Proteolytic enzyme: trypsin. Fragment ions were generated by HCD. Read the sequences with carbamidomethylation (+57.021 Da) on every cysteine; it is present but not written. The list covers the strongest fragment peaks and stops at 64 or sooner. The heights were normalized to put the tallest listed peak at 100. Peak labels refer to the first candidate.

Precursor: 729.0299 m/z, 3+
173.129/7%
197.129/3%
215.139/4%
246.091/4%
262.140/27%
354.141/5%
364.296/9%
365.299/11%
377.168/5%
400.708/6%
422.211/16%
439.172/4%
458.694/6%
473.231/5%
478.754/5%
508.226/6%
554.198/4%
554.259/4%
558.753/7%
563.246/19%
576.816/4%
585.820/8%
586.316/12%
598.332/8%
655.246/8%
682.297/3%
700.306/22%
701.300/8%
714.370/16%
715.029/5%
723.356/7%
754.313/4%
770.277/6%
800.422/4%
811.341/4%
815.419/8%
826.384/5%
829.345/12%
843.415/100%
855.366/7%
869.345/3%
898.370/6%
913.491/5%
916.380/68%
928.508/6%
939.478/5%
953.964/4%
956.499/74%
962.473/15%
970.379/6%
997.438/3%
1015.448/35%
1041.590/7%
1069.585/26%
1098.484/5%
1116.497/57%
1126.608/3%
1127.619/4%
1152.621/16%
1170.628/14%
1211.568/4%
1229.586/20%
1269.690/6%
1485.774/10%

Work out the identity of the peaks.
197.129: internal-LT-H2O, 215.139: internal-LT, 246.091: b(2), 262.140: y(2), 354.141: internal-SEH, 377.168: y(3), 422.211: b(7)(2+), 439.172: internal-HWD, 458.694: y(7)(2+), 473.231: b(4), 478.754: b(8)(2+), 508.226: y(8)(2+), 554.198: internal-HWDD, 558.753: y(9)(2+), 563.246: y(4), 576.816: b(10)-H2O(2+), 585.820: b(10)(2+), 586.316: b(5), 682.297: y(5)-H2O, 700.306: y(5), 714.370: b(6), 723.356: precursor-NH3(3+), 811.341: y(6)-H2O, 815.419: a(7), 826.384: b(7)-NH3, 829.345: y(6), 843.415: b(7), 898.370: y(7)-H2O, 916.380: y(7), 928.508: a(8), 939.478: b(8)-NH3, 953.964: b(16)-NH3(2+), 956.499: b(8), 962.473: b(16)(2+), 997.438: y(8)-H2O, 1015.448: y(8), 1041.590: a(9), 1069.585: b(9), 1098.484: y(9)-H2O, 1116.497: y(9), 1152.621: b(10)-H2O, 1170.628: b(10), 1211.568: y(10)-H2O, 1229.586: y(10), 1269.690: b(11), 1485.774: b(13)

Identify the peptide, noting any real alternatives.
[Carbamyl]-AMARLQELLTVSEHWDDK (near certain)

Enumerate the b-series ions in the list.
b2, b4, b5, b6, b7, b8, b9, b10, b11, b13 and b16.